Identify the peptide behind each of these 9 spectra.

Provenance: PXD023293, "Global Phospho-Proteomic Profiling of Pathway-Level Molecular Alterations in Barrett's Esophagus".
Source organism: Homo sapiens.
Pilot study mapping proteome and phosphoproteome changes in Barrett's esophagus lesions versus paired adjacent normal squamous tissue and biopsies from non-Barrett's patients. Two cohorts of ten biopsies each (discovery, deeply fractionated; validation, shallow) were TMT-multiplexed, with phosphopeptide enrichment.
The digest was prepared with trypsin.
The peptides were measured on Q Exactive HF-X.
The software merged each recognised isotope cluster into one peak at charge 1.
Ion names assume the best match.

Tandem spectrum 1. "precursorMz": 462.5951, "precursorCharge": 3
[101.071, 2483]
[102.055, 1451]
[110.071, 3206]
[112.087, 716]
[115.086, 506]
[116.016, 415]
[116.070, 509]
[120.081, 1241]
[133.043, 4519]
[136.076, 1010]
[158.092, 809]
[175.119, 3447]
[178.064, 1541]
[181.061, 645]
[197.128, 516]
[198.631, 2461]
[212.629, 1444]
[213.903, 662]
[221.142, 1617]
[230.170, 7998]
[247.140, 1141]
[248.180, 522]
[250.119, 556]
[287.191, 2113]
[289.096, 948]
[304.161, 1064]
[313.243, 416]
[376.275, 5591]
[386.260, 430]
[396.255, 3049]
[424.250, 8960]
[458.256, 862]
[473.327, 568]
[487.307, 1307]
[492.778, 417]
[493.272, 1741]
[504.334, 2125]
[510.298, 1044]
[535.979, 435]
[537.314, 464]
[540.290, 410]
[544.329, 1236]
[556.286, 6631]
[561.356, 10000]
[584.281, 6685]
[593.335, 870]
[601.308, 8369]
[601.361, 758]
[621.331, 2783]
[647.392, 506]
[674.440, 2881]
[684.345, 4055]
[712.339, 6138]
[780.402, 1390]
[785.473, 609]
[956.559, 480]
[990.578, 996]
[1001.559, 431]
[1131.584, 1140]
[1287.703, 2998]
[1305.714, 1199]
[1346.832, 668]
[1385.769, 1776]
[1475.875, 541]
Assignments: {"376.28": "y1", "504.33": "y2", "561.36": "y3", "674.44": "y4", "287.19": "b1", "424.25": "b2", "212.63": "b2^2", "584.28": "b3", "712.34": "b4", "487.31": "y2-NH3", "544.33": "y3-NH3", "785.47": "y5-NH3", "396.26": "a2", "556.29": "a3", "684.35": "a4", "1385.77": "precursor", "289.10": "internal-C[Carbamidomethyl]Q", "101.07": "imm Q", "110.07": "imm H", "133.04": "imm C(cam)", "230.17": "tag ion"}
Rank 1: [TMT6plex]-GHC[Carbamidomethyl]QLGQK[TMT6plex]
How sure: high, 99%
PTMs: a TMT 6/10/11-plex tag on the N-terminus, carbamidomethylation on C3 and a TMT 6/10/11-plex tag on K8
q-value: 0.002
Residues the ladder does not order: none

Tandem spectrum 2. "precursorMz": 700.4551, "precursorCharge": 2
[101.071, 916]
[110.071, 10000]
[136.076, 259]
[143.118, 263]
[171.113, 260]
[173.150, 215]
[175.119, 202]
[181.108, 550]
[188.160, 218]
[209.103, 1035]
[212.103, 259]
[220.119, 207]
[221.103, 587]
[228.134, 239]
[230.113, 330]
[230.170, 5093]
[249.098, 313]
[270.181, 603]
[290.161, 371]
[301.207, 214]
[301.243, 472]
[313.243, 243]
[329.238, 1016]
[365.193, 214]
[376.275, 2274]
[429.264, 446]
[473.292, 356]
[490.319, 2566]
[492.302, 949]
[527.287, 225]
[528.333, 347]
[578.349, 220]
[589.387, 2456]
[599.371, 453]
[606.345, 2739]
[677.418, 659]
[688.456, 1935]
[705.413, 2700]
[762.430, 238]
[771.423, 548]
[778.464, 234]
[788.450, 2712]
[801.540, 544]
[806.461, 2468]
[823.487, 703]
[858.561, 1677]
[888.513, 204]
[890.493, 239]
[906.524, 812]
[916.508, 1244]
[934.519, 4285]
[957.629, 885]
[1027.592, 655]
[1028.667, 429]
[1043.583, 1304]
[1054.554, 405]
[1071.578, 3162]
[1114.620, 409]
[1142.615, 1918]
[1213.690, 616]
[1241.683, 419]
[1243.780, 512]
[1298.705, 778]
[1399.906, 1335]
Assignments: {"376.28": "y1", "688.46": "y4", "801.54": "y5", "301.21": "b1", "429.26": "b3", "528.33": "b4", "599.37": "b5", "823.49": "b7-NH3", "1399.91": "precursor", "101.07": "imm Q", "230.17": "tag ion"}
Rank 1: [TMT6plex]-AGAVALQALK[TMT6plex]
How sure: fairly high, 90%
PTMs: a TMT 6/10/11-plex tag on the N-terminus and a TMT 6/10/11-plex tag on K10
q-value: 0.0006
Residues the ladder does not order: G2-A3, Q7-L9

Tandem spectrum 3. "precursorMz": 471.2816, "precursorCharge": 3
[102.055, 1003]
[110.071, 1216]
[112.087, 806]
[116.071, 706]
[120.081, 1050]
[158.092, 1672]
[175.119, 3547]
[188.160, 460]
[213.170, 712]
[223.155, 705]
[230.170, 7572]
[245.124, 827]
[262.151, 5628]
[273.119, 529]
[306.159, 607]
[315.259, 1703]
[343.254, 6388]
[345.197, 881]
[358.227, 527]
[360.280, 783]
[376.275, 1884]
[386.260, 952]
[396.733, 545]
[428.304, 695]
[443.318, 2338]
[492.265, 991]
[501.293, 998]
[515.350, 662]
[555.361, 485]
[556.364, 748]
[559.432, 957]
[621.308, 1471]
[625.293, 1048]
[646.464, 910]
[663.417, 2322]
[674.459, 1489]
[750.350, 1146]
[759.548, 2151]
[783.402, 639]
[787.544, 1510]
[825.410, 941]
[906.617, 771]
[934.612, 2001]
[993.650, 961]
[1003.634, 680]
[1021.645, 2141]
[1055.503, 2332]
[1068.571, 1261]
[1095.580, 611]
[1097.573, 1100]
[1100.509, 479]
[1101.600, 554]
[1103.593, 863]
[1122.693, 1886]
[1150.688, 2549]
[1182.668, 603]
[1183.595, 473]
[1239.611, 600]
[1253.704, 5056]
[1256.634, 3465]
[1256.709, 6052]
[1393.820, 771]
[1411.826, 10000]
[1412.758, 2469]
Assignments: {"175.12": "y1", "262.15": "y2", "625.29": "y5", "825.41": "y7", "674.46": "b2", "787.54": "b3", "934.61": "b4", "1021.65": "b5", "1150.69": "b6", "158.09": "y1-NH3", "245.12": "y2-NH3", "1003.63": "b5-H2O", "559.43": "a1", "646.46": "a2", "759.55": "a3", "906.62": "a4", "993.65": "a5", "1122.69": "a6", "1411.83": "precursor", "102.06": "imm E", "112.09": "imm R-NH3", "120.08": "imm F", "230.17": "tag ion"}
Rank 1: [TMT6plex]-K[TMT6plex]SIFSESR
How sure: high, 99%
PTMs: a TMT 6/10/11-plex tag on the N-terminus and a TMT 6/10/11-plex tag on K1
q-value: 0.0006
Residues the ladder does not order: none

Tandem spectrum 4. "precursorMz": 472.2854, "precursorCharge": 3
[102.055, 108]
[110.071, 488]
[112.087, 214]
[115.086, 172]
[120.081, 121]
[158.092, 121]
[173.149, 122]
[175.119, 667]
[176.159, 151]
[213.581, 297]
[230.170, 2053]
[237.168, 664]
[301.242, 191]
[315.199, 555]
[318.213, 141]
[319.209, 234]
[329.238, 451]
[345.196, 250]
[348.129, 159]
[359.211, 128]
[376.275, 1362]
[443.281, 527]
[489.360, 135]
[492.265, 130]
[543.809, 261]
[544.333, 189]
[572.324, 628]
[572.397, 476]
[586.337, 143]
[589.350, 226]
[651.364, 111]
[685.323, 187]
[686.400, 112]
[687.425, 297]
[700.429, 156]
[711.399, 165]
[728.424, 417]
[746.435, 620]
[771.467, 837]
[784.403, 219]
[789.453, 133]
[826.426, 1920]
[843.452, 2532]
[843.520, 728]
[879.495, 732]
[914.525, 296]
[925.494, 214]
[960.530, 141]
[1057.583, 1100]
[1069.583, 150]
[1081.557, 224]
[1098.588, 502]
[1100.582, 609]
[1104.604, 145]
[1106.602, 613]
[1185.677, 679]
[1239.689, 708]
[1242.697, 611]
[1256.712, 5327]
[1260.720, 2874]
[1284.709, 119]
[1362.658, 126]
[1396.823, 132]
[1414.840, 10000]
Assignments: {"376.28": "y1", "237.17": "y2^2", "572.40": "y3", "687.43": "y4", "843.52": "y5", "543.81": "y7^2", "329.24": "b1", "443.28": "b2", "572.32": "b3", "728.42": "b4", "843.45": "b5", "1069.58": "y7-NH3", "711.40": "b4-NH3", "826.43": "b5-NH3", "925.49": "b6-NH3", "301.24": "a1", "544.33": "a3", "700.43": "a4", "1414.84": "precursor", "102.06": "imm E", "112.09": "imm R-NH3", "230.17": "tag ion"}
Rank 1: [TMT6plex]-VNERDVPK[TMT6plex]
How sure: high, 99%
PTMs: a TMT 6/10/11-plex tag on the N-terminus and a TMT 6/10/11-plex tag on K8
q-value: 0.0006
Residues the ladder does not order: none

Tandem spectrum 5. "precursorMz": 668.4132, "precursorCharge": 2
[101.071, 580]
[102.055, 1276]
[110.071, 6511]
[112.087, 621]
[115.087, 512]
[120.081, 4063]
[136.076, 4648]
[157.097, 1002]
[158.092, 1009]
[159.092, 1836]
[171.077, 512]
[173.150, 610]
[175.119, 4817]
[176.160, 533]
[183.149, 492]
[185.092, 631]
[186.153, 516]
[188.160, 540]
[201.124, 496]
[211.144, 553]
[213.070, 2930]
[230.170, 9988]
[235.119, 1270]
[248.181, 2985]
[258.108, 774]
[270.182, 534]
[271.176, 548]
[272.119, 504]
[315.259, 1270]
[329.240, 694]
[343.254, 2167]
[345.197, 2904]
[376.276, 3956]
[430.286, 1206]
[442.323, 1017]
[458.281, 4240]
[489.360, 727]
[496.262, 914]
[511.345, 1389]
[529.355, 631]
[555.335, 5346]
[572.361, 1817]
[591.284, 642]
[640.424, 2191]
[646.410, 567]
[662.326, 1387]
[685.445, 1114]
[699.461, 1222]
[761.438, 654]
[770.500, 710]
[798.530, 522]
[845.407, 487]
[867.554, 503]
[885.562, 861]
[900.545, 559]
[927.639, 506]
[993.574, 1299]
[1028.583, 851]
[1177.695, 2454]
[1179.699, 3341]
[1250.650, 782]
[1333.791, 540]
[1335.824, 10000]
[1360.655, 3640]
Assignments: {"175.12": "y1", "993.57": "y8", "343.25": "b1", "572.36": "b3", "685.45": "b4", "798.53": "b5", "885.56": "b6", "158.09": "y1-NH3", "271.18": "y2-NH3", "555.34": "b3-NH3", "867.55": "b6-H2O", "315.26": "a1", "1335.82": "precursor", "101.07": "imm Q", "112.09": "imm R-NH3", "136.08": "imm Y", "230.17": "tag ion"}
Rank 1: [TMT6plex]-LTQILSYLR
How sure: high, 99%
PTMs: a TMT 6/10/11-plex tag on the N-terminus
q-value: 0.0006
Residues the ladder does not order: T2-Q3, Y7-L8

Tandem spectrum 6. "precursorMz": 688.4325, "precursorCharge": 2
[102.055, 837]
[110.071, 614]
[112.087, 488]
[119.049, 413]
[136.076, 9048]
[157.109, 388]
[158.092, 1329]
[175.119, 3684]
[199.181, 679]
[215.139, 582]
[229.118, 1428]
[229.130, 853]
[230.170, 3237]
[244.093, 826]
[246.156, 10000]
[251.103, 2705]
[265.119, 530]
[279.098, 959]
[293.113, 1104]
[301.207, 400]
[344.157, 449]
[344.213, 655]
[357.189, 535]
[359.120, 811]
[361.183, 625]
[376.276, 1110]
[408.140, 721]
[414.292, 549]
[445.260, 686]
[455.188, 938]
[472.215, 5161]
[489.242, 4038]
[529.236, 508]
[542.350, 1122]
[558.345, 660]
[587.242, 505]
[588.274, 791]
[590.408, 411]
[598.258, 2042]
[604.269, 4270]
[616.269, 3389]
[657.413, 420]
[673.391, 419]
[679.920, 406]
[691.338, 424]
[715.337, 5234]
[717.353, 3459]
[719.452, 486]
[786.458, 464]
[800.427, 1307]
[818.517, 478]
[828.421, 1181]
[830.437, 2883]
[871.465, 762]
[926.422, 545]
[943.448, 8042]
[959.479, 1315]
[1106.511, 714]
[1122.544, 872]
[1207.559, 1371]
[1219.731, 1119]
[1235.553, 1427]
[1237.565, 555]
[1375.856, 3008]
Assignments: {"376.28": "y1", "590.41": "y3", "719.45": "y4", "818.52": "y5", "344.21": "b1", "445.26": "b2", "558.35": "b3", "657.41": "b4", "786.46": "b5", "679.92": "precursor-NH3^2", "1375.86": "precursor", "102.06": "imm E", "230.17": "tag ion"}
Rank 1: [TMT6plex]-NTIVETLK[TMT6plex]
How sure: fairly high, 90%
PTMs: a TMT 6/10/11-plex tag on the N-terminus and a TMT 6/10/11-plex tag on K8
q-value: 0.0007
Residues the ladder does not order: T6-L7

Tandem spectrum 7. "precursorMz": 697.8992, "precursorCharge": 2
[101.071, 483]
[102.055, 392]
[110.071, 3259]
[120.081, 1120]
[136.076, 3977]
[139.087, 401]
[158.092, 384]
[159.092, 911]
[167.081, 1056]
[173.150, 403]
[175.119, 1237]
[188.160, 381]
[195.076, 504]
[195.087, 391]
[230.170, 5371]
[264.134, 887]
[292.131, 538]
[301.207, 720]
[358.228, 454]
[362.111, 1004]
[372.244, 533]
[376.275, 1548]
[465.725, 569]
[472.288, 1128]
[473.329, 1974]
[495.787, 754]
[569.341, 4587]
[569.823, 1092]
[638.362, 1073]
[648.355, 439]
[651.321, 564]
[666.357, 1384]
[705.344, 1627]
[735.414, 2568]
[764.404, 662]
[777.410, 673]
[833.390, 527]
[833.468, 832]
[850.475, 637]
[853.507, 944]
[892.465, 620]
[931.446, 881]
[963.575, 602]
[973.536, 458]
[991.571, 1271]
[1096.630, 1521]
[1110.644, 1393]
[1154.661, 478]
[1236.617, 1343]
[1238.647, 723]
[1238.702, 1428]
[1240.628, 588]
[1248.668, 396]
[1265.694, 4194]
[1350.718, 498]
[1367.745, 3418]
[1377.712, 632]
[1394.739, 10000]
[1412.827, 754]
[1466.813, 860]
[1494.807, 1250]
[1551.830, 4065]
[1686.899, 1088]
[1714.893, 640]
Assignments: {"376.28": "y1", "301.21": "b1", "372.24": "b2", "648.36": "b4", "102.06": "imm E", "120.08": "imm F", "230.17": "tag ion"}
Rank 1: [TMT6plex]-AAFEELEK[TMT6plex]
How sure: fairly high, 90%
PTMs: a TMT 6/10/11-plex tag on the N-terminus and a TMT 6/10/11-plex tag on K8
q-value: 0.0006
Residues the ladder does not order: F3-E4, E5-E7

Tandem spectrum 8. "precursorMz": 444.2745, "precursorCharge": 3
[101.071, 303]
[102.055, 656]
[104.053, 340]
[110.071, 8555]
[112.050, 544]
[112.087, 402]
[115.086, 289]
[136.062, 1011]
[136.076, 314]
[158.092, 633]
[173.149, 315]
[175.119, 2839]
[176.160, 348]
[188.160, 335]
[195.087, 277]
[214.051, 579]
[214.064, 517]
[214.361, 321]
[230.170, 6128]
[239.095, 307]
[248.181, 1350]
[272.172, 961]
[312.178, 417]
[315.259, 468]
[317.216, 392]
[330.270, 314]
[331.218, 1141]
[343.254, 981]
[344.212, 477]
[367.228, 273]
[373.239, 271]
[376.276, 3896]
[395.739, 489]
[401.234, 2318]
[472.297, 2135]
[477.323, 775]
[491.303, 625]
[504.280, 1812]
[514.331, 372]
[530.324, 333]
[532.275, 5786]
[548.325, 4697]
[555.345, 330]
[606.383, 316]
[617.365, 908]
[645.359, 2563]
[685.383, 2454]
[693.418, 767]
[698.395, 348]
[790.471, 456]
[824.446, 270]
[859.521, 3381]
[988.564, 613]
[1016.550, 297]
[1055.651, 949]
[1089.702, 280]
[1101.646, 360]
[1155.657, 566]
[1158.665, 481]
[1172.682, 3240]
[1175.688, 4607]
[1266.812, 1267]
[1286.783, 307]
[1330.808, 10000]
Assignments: {"175.12": "y1", "317.22": "y3^2", "859.52": "y5", "988.56": "y6", "343.25": "b1", "472.30": "b2", "698.40": "b4", "1055.65": "b5", "158.09": "y1-NH3", "315.26": "a1", "1330.81": "precursor", "102.06": "imm E", "112.09": "imm R-NH3", "230.17": "tag ion"}
Rank 1: [TMT6plex]-IEPEK[TMT6plex]TR
How sure: fairly high, 90%
PTMs: a TMT 6/10/11-plex tag on the N-terminus and a TMT 6/10/11-plex tag on K5
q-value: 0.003
Residues the ladder does not order: P3-E4

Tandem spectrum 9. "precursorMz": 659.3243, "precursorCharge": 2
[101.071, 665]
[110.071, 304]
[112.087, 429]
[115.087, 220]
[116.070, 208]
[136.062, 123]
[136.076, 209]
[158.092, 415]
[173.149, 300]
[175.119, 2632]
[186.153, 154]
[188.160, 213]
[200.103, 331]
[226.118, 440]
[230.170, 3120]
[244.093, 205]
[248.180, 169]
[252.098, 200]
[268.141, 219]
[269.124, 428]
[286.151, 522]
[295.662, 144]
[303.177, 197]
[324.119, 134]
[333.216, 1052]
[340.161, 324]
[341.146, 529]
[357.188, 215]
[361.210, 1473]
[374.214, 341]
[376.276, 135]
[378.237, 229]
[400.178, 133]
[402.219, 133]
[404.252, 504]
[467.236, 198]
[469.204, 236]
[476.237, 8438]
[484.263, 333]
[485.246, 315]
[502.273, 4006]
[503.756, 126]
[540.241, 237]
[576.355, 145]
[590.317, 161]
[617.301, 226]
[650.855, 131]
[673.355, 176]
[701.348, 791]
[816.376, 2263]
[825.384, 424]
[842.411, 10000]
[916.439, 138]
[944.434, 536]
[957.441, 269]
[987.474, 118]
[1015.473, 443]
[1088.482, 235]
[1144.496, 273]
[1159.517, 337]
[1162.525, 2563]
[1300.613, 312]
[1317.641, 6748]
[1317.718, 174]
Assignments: {"175.12": "y1", "303.18": "y2", "374.21": "y3", "502.27": "y4", "617.30": "y5", "842.41": "y7", "957.44": "y8", "361.21": "b1", "476.24": "b2", "701.35": "b4", "816.38": "b5", "944.43": "b6", "1015.47": "b7", "158.09": "y1-NH3", "286.15": "y2-NH3", "357.19": "y3-NH3", "484.26": "y4-H2O", "485.25": "y4-NH3", "825.38": "y7-NH3", "333.22": "a1", "673.36": "a4", "916.44": "a6", "987.47": "a7", "1317.64": "precursor", "200.10": "internal-QA", "226.12": "internal-PQ", "244.09": "internal-QD", "341.15": "internal-DPQ", "469.20": "internal-PQDQ", "540.24": "internal-PQDQA", "101.07": "imm Q", "112.09": "imm R-NH3", "230.17": "tag ion"}
Rank 1: [TMT6plex]-MDPQDQAQR
How sure: high, 99%
PTMs: a TMT 6/10/11-plex tag on the N-terminus
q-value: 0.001
Residues the ladder does not order: P3-Q4